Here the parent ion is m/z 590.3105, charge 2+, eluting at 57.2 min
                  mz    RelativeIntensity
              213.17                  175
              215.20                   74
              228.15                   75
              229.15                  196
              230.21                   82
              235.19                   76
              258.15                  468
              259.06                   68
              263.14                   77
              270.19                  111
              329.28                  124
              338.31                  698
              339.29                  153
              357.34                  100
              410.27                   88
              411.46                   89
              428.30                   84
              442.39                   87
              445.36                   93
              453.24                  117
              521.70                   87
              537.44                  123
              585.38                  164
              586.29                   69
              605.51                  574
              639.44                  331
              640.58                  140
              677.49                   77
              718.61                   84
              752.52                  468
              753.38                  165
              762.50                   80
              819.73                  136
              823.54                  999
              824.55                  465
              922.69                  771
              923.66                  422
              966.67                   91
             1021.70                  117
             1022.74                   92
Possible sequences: {"SAVVALWDYR": 0.99}
Peak labels: 338.31 y2 +YR; 453.24 y3 +D; 639.44 y4 +W; 752.52 y5 +L; 823.54 y6 +A; 922.69 y7 +V; 1021.70 y8 +V; 258.15 b3 +SAV; 357.34 b4 +V; 428.30 b5 +A; 410.27 b5-H2O; 329.28 a4; 640.58 y4 iso1; 753.38 y5 iso1; 824.55 y6 iso1; 923.66 y7 iso1; 1022.74 y8 iso1

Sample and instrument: Taxon: Arabidopsis thaliana. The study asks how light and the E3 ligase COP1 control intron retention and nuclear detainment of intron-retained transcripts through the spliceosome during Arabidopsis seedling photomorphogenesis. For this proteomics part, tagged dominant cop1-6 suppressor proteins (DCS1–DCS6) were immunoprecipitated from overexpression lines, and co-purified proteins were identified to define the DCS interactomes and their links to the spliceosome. Immunoprecipitation of tagged DCS proteins, on-bead Lys-C/trypsin digestion, StageTip cleanup; Easy-nLC 1200 with a 35 cm C18 column, 75 min gradient; Orbitrap Eclipse DDA with HCD fragmentation and ion-trap MS2. The sample: genotype: DCS4 overexpression (Flag tag); treatment: immunoprecipitation bait DCS4 (Flag tag). Peptides were generated by digestion with trypsin. Fragmentation | HCD. Fragment tolerance: 0.5 m/z.